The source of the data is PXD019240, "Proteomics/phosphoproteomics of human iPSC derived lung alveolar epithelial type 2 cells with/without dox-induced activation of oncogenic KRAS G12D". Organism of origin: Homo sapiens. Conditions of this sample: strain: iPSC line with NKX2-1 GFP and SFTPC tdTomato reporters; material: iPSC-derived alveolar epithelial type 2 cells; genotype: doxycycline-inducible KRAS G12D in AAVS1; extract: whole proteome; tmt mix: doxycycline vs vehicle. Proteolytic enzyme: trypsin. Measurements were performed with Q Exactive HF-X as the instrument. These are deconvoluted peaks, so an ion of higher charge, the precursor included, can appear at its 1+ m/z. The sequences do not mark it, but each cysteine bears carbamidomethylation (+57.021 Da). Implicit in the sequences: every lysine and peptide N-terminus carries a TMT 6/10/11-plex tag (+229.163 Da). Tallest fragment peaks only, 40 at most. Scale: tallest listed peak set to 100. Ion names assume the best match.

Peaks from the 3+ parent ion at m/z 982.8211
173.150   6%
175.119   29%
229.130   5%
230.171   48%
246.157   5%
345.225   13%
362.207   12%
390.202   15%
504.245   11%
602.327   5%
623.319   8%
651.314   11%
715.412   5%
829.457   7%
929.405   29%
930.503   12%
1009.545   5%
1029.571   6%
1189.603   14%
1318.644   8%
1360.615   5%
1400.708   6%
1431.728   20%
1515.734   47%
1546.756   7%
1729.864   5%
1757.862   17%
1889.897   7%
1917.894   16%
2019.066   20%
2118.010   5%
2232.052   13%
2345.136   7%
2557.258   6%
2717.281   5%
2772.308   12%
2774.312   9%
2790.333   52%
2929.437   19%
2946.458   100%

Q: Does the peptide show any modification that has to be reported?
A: No, nothing to report.

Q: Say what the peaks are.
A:
175.119  y1 +R
246.157  y2 +A
345.225  y3 +V
602.327  y5 +QE
715.412  y6 +L
829.457  y7 +N
930.503  y8 +T
1029.571  y9 +V
1189.603  y10 +C
1318.644  y11 +E
1431.728  y12 +L
1546.756  y13 +D
2557.258  y19
390.202  b1 +C
504.245  b2 +N
651.314  b3 +F
929.405  b5 +YD
1400.708  b7 +NK
1515.734  b8 +D
1757.862  b10 +LE
1917.894  b11 +C
2118.010  b13 +VT
2232.052  b14 +N
2345.136  b15 +L
229.130  y2-17
362.207  a1
623.319  a3
1729.864  a10
1889.897  a11
2946.458  precursor
230.171  intact tag

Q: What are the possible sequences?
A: CNFYDNKDLECVTNLQEVAR
How sure: 99%